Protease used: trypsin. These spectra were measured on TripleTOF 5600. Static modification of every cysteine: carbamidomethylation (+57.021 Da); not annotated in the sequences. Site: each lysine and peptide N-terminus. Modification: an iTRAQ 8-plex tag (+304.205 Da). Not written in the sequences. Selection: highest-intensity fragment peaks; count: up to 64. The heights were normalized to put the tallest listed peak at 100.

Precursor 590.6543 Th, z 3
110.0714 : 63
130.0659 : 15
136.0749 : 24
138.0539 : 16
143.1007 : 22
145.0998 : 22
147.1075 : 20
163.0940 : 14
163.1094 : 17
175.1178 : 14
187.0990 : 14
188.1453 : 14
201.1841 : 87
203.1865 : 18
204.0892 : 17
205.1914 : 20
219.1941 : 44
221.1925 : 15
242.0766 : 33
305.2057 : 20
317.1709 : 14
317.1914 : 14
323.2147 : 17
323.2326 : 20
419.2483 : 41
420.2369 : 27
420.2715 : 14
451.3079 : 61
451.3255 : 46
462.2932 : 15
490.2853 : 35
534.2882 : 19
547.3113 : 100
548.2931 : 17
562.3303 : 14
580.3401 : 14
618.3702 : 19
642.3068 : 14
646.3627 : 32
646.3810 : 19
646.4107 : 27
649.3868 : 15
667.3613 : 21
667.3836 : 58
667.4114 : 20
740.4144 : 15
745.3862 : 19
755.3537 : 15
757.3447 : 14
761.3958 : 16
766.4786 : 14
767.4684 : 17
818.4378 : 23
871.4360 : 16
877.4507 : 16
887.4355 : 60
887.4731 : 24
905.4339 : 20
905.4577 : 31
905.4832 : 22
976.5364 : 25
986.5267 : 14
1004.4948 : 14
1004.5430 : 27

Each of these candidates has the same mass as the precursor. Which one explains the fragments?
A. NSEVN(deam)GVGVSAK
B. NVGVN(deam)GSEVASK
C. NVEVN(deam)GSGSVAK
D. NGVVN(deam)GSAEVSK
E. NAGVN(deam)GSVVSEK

The answer is E, NAGVN(deam)GSVVSEK. Matching b and y ions: 2 for A, 2 for B, 2 for C, 3 for D and 10 for E.

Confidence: 99%
Identified fragments:
ion	m/z
y1	451.3255
y3	667.3836
b1	419.2483
b2	490.2853
b3	547.3113
b4	646.3810
b5	761.3958
b6	818.4378
b7	905.4577
b8	1004.5430
y3-H2O	649.3868
y11-H2O++	667.3613
b7-H2O	887.4355
b8-H2O	986.5267
a2	462.2932
a8	976.5364